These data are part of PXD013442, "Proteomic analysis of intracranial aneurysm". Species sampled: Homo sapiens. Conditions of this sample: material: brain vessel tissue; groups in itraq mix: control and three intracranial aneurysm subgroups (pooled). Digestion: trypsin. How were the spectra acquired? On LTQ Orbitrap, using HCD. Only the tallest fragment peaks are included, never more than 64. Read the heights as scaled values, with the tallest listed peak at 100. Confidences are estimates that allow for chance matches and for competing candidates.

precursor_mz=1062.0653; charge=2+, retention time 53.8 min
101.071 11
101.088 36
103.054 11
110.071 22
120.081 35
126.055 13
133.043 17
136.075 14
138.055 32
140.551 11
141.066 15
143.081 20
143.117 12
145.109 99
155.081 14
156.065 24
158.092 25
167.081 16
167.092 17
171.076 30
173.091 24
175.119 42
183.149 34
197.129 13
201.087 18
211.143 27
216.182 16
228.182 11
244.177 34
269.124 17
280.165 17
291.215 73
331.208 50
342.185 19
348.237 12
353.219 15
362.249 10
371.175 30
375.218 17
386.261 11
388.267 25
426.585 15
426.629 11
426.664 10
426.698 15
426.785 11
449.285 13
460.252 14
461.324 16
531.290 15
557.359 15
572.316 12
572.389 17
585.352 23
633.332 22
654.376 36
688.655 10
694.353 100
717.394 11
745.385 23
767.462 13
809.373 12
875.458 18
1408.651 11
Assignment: [iTRAQ4plex]-VMPIC[Carbamidomethyl]LPSK[iTRAQ4plex]DYAEVGR
Match probability: 0.99
Formula: C88[13C]6H155N23[15N]2O26S2; Theoretical neutral mass: 2122.1159 Da; Matched intensity: 43%; Bonds covered: 11 of 15; From protein: Haptoglobin (HP, P00738); Residues: 262-277; Observed mass: 2122.116 Da; Stretches of unproven order: P3-I4, P7-K9, V14-G15
What each peak is:
133.04,imm(C(cam))
136.08,imm(Y)
145.11,cleaved tag
158.09,y1-17
175.12,y1
216.18,a1
244.18,b1
331.21,y3
342.19,internal-MPI
371.18,internal-PIC[Carbamidomethyl]
375.22,b2
460.25,y4
531.29,y5
557.36,a4
572.32,internal-PSK[iTRAQ4plex]D
585.35,b4
633.33,y10^2
694.35,y6
717.39,a5
745.39,b5
809.37,y7